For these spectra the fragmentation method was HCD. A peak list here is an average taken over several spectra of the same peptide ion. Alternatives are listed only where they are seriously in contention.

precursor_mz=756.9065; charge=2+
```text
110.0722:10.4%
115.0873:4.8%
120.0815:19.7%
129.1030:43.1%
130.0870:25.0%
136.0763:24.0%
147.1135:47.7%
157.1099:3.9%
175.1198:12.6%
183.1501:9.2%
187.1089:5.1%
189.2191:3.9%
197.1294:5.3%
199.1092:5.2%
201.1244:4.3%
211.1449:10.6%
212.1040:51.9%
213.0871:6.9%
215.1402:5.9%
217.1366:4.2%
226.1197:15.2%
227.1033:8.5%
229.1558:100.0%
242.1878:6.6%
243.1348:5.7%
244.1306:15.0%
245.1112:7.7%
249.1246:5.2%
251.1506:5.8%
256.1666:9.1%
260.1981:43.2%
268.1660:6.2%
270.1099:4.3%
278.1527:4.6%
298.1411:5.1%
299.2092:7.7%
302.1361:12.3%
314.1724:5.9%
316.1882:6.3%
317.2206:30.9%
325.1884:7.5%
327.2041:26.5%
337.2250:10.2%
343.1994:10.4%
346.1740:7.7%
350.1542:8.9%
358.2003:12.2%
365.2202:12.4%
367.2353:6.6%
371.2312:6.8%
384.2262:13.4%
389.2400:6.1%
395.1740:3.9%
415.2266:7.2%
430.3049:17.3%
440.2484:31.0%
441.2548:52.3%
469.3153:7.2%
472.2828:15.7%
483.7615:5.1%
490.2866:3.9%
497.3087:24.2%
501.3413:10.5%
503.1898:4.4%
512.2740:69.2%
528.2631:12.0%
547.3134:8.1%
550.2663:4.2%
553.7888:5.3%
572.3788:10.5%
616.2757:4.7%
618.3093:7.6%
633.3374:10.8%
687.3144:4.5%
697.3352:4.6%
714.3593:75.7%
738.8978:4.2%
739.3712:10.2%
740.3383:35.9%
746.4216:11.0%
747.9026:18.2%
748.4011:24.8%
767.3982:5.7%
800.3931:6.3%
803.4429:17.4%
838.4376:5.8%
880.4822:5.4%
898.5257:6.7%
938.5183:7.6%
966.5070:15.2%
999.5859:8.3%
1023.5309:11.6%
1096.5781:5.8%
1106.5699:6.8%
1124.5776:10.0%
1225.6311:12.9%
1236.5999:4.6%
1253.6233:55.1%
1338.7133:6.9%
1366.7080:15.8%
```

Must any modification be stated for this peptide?
No reportable modification.

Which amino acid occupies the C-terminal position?
Lysine, written K.

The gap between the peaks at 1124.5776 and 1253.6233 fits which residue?
Gap: 129.0457 | Match: glutamate (E) | Residue mass: 129.0426

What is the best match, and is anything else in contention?
RLFSELGYGTELK, probability 99%

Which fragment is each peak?
147.11 is y1, 260.20 is y2, 389.24 is y3, 490.29 is y4, 547.31 is y5, 767.40 is y7, 880.48 is y8, 633.34 is b5, 746.42 is b6, 803.44 is b7, 966.51 is b8, 483.76 is b8(2+), 1023.53 is b9, 512.27 is b9(2+), 1124.58 is b10, 1253.62 is b11, 1366.71 is b12, 129.10 is y1-18, 130.09 is y1-17, 242.19 is y2-18, 371.23 is y3-18, 472.28 is y4-18, 1225.63 is y11-18, 1338.71 is y12-18, 1106.57 is b10-18, 553.79 is b10-18(2+), 1236.60 is b11-17, 618.31 is b11-18(2+), 938.52 is a8, 1096.58 is a10, 747.90 is precursor-18(2+), 748.40 is precursor-17(2+), 120.08 is Imm-F, 136.08 is Imm-Y

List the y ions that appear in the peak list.
y1, y2, y3, y4, y5, y7 and y8.